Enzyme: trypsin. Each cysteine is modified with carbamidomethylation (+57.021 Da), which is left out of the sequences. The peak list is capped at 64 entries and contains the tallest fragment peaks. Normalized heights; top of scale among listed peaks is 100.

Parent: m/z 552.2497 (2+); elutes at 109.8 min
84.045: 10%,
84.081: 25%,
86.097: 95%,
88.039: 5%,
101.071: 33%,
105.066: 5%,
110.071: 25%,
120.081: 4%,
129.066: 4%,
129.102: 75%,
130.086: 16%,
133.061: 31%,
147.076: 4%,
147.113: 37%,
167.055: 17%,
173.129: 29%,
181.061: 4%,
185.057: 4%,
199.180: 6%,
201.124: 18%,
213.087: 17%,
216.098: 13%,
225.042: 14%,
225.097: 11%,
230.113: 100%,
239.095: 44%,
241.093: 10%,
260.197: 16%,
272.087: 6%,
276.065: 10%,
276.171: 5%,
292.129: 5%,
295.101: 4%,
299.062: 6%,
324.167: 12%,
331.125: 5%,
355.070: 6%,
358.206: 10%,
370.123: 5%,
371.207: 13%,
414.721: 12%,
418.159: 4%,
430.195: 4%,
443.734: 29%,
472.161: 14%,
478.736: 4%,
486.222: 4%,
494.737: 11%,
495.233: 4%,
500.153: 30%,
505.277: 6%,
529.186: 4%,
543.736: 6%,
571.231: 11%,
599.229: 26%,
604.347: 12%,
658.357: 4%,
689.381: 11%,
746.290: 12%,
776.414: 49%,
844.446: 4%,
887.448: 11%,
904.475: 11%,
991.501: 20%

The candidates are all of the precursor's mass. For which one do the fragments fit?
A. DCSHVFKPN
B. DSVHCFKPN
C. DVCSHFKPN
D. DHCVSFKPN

The answer is A.

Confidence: 99%
Annotated peaks: 133.061 [y1], 230.113 [y2], 358.206 [y3], 505.277 [y4], 604.347 [y5], 371.207 [y6++], 414.721 [y7++], 494.737 [y8++], 276.065 [b2], 500.153 [b4], 599.229 [b5], 746.290 [b6], 486.222 [b8++], 213.087 [y2-NH3], 88.039 [a1], 472.161 [a4], 571.231 [a5], 543.736 [prec-NH3++], 324.167 [internal-SHV], 84.081 [imm. K-NH3], 110.071 [imm. H], 120.081 [imm. F]